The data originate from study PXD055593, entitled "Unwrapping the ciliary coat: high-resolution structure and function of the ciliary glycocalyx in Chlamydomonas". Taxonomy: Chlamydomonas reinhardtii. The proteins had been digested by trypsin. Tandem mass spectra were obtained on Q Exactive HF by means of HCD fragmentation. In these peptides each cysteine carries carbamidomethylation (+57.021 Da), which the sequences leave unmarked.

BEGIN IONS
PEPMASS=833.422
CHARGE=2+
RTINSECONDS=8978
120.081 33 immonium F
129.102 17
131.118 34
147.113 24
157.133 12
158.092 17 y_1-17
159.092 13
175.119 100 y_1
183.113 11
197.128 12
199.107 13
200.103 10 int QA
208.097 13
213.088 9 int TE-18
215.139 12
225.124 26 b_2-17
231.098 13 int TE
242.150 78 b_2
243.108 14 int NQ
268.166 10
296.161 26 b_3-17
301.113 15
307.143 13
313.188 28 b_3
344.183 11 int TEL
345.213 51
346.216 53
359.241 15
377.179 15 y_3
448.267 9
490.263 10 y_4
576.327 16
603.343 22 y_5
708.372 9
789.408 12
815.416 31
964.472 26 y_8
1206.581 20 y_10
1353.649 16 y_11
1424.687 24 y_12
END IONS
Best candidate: LQAFNQMTELLSDR
ID confidence: 0.99
Modified residues: none
Elemental formula: C71H116N20O24S
Explained intensity: 56%
Cleavages seen: 8 of 13
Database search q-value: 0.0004
Species: Chlamydomonas reinhardtii
Measured neutral mass: 1664.829 Da
Order taken from the database: L1-Q2, N5-Q6, M7-E9, S12-D13